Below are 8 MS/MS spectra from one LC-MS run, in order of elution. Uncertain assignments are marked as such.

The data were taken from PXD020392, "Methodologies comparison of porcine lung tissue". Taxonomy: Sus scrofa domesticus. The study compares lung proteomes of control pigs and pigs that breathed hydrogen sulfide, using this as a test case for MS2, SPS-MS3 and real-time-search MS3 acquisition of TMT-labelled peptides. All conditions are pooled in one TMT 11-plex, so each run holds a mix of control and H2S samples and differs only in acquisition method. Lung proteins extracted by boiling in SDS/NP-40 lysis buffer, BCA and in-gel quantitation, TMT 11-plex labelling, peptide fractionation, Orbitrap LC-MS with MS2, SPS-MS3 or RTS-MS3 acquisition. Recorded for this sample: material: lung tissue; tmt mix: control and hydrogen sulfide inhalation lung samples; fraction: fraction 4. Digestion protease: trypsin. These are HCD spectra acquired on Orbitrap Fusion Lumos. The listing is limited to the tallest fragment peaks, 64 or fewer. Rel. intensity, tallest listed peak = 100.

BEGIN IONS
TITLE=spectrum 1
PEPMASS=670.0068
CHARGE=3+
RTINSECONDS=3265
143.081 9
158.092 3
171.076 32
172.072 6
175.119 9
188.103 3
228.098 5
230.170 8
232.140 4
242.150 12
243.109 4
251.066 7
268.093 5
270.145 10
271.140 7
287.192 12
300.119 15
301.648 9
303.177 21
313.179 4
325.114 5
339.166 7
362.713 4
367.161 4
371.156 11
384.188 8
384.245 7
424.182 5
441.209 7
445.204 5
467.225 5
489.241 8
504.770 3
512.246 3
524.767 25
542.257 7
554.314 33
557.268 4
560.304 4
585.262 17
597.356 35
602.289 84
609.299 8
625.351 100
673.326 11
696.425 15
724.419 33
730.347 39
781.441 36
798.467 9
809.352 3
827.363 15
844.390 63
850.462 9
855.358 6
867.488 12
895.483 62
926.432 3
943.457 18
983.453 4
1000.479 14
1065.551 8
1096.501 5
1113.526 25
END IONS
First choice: [TMT6plex]-GPP[Oxidation]GAVGNP[Oxidation]GVNGAP[Oxidation]GEAGR (more likely than not)
Interpreted peaks:
mz,ion
175.119,y1
232.140,y2
303.177,y3
489.241,y5
602.289,y6
301.648,y6++
673.326,y7
730.347,y8
844.390,y9
943.457,y10
1000.479,y11
1113.526,y12
557.268,y12++
542.257,y18+++
287.192,b1
384.245,b2
554.314,b4
625.351,b5
724.419,b6
781.441,b7
895.483,b8
1065.551,b10
158.092,y1-NH3
585.262,y6-NH3
827.363,y9-NH3
926.432,y10-NH3
983.453,y11-NH3
1096.501,y12-NH3
597.356,a5
696.425,a6
867.488,a8
143.081,internal-P[Oxidation]G-CO
171.076,internal-P[Oxidation]G
172.072,internal-GN
228.098,internal-NP[Oxidation]
243.109,internal-NGA
270.145,internal-P[Oxidation]GV
271.140,internal-VGN
300.119,internal-P[Oxidation]GE
339.166,internal-PP[Oxidation]GA
371.156,internal-AP[Oxidation]GE
384.188,internal-VGNP[Oxidation]
441.209,internal-P[Oxidation]GVNG
512.246,internal-P[Oxidation]GAVGN
230.170,whole tag

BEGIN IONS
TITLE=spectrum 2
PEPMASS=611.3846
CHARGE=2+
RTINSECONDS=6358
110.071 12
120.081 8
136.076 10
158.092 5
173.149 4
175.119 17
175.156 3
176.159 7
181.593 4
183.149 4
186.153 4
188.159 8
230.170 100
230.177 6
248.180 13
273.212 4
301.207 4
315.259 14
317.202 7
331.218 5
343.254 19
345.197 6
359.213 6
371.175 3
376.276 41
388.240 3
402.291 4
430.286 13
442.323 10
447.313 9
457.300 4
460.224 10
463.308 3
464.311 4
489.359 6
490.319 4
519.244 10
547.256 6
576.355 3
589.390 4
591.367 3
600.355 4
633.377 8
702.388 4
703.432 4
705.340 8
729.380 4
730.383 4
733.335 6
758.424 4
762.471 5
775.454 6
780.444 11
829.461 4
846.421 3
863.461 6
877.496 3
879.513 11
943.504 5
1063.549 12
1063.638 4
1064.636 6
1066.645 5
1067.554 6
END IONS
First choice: [TMT6plex]-IVFGEAK[TMT6plex] (almost certain)
Interpreted peaks:
mz,ion
376.276,y1
447.313,y2
576.355,y3
633.377,y4
780.444,y5
879.513,y6
343.254,b1
442.323,b2
589.390,b3
775.454,b5
430.286,y2-NH3
315.259,a1
120.081,immonium F
230.170,whole tag

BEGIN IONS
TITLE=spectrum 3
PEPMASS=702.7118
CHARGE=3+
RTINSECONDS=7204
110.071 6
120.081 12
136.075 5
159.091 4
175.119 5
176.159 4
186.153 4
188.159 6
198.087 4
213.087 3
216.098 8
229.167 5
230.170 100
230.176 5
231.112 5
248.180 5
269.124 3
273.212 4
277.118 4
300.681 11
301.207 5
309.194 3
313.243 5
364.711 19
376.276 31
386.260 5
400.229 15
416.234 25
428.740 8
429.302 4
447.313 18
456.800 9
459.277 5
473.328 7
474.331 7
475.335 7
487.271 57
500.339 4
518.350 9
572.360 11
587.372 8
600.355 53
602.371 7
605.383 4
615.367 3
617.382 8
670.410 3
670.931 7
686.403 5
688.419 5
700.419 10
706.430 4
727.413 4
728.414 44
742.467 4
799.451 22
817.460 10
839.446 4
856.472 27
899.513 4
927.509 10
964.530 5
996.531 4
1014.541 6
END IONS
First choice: unassigned

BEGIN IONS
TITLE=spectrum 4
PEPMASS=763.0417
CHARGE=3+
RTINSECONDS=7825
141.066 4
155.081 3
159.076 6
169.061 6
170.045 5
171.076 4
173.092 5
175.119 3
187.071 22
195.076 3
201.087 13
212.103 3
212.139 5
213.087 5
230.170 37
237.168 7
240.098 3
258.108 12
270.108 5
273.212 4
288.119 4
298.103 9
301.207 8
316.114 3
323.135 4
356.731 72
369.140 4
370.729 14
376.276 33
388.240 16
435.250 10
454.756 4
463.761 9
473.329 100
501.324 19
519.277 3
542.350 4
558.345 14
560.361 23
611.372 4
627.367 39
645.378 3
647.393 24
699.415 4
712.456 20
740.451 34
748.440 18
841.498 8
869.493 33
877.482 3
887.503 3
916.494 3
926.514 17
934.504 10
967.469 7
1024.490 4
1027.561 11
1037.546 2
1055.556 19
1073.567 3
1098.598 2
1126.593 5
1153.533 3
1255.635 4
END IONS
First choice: [TMT6plex]-ASLGS[Phospho]LEGEAEGETSSPK[TMT6plex] (highly likely)
Interpreted peaks:
mz,ion
376.276,y1
473.329,y2
237.168,y2++
560.361,y3
647.393,y4
748.440,y5
877.482,y6
934.504,y7
301.207,b1
388.240,b2
501.324,b3
558.345,b4
967.469,b7
1024.490,b8
1153.533,b9
542.350,y3-H2O
916.494,y7-H2O
627.367,b5-H3PO4
740.451,b6-H3PO4
869.493,b7-H3PO4
926.514,b8-H3PO4
1055.556,b9-H3PO4
1126.593,b10-H3PO4
1255.635,b11-H3PO4
273.212,a1
159.076,internal-EG-CO
169.061,internal-EG-H2O
173.092,internal-EA-CO
187.071,internal-EG
201.087,internal-EA
240.098,internal-GEA-H2O
258.108,internal-GEA
270.108,internal-GET-H2O
288.119,internal-GET
298.103,internal-EGE-H2O
316.114,internal-EGE
230.170,whole tag

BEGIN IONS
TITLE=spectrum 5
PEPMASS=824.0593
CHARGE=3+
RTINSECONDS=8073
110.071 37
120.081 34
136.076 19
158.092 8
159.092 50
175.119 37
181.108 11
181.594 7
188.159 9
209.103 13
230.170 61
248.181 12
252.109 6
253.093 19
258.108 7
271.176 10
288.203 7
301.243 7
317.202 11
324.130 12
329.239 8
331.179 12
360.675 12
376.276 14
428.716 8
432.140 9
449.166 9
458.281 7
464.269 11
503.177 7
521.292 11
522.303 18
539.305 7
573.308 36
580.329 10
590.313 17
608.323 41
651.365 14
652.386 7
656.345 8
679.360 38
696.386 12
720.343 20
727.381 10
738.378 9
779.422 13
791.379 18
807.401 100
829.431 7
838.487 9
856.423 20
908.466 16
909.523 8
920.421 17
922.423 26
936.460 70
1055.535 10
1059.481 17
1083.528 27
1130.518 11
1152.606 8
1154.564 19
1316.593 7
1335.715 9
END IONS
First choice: [TMT6plex]-SFGSAQEFAWAHDS[Dehydrated]SEYAIR (more likely than not); alternatively [TMT6plex]-SFGSAQEFAWAHDSS[Dehydrated]EYAIR (less likely)
Interpreted peaks for the first candidate:
mz,ion
175.119,y1
288.203,y2
522.303,y4
738.378,y6
807.401,y7
922.423,y8
1059.481,y9
1130.518,y10
1316.593,y11
317.202,b1
464.269,b2
521.292,b3
608.323,b4
679.360,b5
936.460,b7
1083.528,b8
1154.564,b9
158.092,y1-NH3
271.176,y2-NH3
590.313,b4-H2O
580.329,a4
651.365,a5
908.466,a7
1055.535,a8
181.108,internal-AH-CO
209.103,internal-AH
253.093,internal-HD
258.108,internal-QE
324.130,internal-AHD
449.166,internal-S[Dehydrated]SEY
110.071,immonium H
120.081,immonium F
136.076,immonium Y
159.092,immonium W
230.170,whole tag

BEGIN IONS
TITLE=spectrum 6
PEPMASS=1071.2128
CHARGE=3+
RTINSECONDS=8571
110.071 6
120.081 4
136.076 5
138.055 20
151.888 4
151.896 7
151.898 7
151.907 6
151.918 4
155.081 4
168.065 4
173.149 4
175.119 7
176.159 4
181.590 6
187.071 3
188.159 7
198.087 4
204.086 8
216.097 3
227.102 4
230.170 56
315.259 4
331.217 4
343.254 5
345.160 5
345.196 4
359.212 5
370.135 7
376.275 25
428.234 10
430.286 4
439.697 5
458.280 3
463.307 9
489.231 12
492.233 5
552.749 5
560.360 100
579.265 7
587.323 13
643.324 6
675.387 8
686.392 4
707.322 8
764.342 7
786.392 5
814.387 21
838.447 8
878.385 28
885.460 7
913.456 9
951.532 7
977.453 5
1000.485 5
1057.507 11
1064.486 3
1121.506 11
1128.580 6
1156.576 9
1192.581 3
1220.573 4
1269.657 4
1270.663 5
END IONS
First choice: [TMT6plex]-M[Oxidation]DSQGNVSGVLIAGGEN[Deamidated]GNTILYDPSK[TMT6plex] (more likely than not); alternatively [TMT6plex]-M[Oxidation]DSQGNVSGVLIAGGENGN[Deamidated]TILYDPSK[TMT6plex] (less likely)
Interpreted peaks for the first candidate:
mz,ion
376.275,y1
463.307,y2
560.360,y3
675.387,y4
838.447,y5
951.532,y6
492.233,b2
579.265,b3
707.322,b4
764.342,b5
878.385,b6
977.453,b7
1064.486,b8
1121.506,b9
1220.573,b10
428.234,b2-CH4SO
643.324,b4-CH4SO
814.387,b6-CH4SO
913.456,b7-CH4SO
1000.485,b8-CH4SO
1057.507,b9-CH4SO
1156.576,b10-CH4SO
1269.657,b11-CH4SO
1192.581,a10
187.071,internal-GE
198.087,internal-SQ-H2O
216.097,internal-SQ
489.231,internal-LYDP
136.076,immonium Y
230.170,whole tag
1270.663,b11-CH4SO 13C

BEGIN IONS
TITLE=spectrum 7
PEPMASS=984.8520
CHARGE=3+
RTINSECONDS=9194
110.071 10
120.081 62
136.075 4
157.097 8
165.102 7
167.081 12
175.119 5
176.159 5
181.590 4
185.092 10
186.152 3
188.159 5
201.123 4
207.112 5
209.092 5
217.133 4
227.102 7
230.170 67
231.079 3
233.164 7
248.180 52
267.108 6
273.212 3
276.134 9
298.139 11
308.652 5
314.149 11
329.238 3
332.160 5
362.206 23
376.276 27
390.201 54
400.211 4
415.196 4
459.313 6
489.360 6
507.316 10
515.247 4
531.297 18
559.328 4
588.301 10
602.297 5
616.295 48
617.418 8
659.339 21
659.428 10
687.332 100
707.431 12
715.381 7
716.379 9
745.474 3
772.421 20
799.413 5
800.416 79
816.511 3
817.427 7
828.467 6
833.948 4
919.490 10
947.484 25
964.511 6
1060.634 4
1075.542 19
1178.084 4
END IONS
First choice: [TMT6plex]-VSN[Deamidated]GAGTM[Oxidation]TVSLVADENPFAQGALK[TMT6plex] (highly likely)
Interpreted peaks:
mz,ion
376.276,y1
489.360,y2
617.418,y4
745.474,y5
816.511,y6
1060.634,y8
329.238,b1
531.297,b3
716.379,b6
817.427,b7
799.413,b7-H2O
120.081,immonium F
230.170,whole tag

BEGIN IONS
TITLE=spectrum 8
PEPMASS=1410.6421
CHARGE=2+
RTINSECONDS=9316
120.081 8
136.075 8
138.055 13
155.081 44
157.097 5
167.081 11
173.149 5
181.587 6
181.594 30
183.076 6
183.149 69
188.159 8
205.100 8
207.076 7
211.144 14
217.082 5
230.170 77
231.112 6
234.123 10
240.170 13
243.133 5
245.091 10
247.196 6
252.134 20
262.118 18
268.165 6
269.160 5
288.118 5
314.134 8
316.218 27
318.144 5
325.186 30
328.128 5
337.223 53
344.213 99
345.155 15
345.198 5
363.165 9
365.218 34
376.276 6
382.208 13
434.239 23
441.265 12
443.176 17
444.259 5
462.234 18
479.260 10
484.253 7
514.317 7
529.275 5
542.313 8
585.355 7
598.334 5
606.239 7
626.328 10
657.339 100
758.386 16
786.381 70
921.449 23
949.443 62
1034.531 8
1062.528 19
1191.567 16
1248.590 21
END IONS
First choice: [TMT6plex]-NPTDEYLEGMMSEAPGPINFTMF (highly likely)
Interpreted peaks:
mz,ion
344.213,b1
441.265,b2
542.313,b3
657.339,b4
786.381,b5
949.443,b6
1062.528,b7
1191.567,b8
1248.590,b9
316.218,a1
514.317,a3
758.386,a5
921.449,a6
1034.531,a7
252.134,internal-PGP
268.165,internal-GPI
288.118,internal-SEA
314.134,internal-PTD
325.186,internal-PIN
345.155,internal-NFT-H2O
363.165,internal-NFT
365.218,internal-PGPI
382.208,internal-GPIN
443.176,internal-PTDE
479.260,internal-PGPIN
606.239,internal-PTDEY
626.328,internal-PGPINF
120.081,immonium F
136.075,immonium Y
230.170,whole tag